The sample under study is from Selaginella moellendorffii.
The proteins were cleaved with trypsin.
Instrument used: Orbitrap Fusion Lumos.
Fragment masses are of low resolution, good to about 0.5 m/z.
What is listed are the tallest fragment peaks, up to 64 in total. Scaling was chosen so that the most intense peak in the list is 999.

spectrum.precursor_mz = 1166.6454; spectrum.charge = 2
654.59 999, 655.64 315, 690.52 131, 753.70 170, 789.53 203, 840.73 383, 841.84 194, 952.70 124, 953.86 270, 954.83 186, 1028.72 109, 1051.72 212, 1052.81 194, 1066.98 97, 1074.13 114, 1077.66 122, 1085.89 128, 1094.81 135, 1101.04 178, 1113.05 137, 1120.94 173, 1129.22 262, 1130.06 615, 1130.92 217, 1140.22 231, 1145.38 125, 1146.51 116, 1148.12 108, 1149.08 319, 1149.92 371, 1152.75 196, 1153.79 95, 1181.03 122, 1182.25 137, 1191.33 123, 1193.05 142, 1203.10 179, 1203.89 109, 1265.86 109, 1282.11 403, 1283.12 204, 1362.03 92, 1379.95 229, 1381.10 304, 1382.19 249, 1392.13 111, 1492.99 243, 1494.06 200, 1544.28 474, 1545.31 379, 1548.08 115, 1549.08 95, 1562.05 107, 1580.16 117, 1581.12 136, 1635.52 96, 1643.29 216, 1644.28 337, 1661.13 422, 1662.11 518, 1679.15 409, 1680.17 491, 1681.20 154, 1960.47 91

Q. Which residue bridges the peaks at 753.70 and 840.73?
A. The peaks are 87.03 apart, matching serine (S) with residue mass 87.03.

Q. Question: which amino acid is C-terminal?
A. Lysine [K].

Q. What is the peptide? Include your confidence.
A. DM[Oxidation]EGAAVVYVTNLLSVPAILLK
ID confidence: 0.99

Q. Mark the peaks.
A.
y6	654.59
y6 isotope	655.64
b7	690.52
y7	753.70
b8	789.53
y8	840.73
y8 isotope	841.84
b9	952.70
y9	953.86
y9 isotope	954.83
b10	1051.72
y10	1066.98
b11	1152.75
b11 isotope	1153.79
y11	1181.03
y12	1282.11
y12 isotope	1283.12
b13	1379.95
y13	1381.10
y13 isotope	1382.19
b14	1492.99
b14 isotope	1494.06
y14	1544.28
y14 isotope	1545.31
b15-H2O	1562.05
b15	1580.16
b15 isotope	1581.12
y15	1643.29
b16-H2O	1661.13
b16-NH3	1662.11
b16	1679.15
b16 isotope	1680.17